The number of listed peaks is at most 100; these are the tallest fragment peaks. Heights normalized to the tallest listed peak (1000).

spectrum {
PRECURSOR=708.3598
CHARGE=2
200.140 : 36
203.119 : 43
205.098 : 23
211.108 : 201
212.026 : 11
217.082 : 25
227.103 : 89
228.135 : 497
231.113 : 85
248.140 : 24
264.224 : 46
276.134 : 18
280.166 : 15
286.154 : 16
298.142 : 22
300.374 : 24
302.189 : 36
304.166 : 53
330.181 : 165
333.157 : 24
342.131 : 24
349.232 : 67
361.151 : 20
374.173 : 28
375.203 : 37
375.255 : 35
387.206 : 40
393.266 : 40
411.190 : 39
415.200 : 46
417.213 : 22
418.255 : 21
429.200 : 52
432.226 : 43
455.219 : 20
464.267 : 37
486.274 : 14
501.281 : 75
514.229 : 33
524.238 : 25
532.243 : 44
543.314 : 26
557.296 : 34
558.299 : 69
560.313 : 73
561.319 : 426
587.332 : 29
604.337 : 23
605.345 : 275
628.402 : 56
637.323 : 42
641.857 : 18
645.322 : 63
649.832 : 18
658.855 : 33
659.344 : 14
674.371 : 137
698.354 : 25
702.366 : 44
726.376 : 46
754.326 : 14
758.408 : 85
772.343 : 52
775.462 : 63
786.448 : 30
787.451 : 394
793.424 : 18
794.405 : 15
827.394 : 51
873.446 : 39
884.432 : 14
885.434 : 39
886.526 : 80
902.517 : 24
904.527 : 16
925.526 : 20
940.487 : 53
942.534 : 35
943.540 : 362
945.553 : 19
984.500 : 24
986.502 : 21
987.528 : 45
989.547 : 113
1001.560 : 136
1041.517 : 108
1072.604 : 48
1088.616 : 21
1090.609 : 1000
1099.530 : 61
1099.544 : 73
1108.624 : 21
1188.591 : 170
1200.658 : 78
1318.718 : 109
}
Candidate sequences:
* VQFGVLS(+79.97)PDELK(+4.03), 0.99
Modified residues: phosphorylation on S7 and a SILAC label on K12
Elemental formula: C61H95[2H]4N14O22P
Share of listed intensity explained: 54%
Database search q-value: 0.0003
Protein's organism: Homo sapiens
Measured neutral mass: 1414.705 Da
Ions assigned: {"a2": 200.140, "internal-FG": 205.098, "b2-NH3": 211.108, "b2": 228.135, "internal-QF-CO": 248.140, "y2": 264.224, "internal-QF": 276.134, "internal-FGV": 304.166, "internal-QFG": 333.157, "internal-PDE": 342.131, "b3": 375.203, "y3-H2O": 375.255, "y3": 393.266, "b4-NH3": 415.200, "b4": 432.226, "internal-PDEL": 455.219, "y5-H2O": 587.332, "y5": 605.345, "y6-H3PO4": 674.371, "y6-H2O": 754.326, "y6": 772.343, "y7-H3PO4": 787.451, "y7": 885.434, "y8-H3PO4": 886.526, "y9-H3PO4": 943.540, "y8": 984.500, "y9": 1041.517, "y10-H3PO4": 1090.609, "y10": 1188.591}

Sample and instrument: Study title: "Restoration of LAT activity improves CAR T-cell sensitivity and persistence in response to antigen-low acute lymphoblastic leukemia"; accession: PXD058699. Organism: Homo sapiens. enzyme=trypsin. Instrument used: Q Exactive HF-X. Where isotope peaks gave a fragment's charge, it was converted to its singly charged m/z.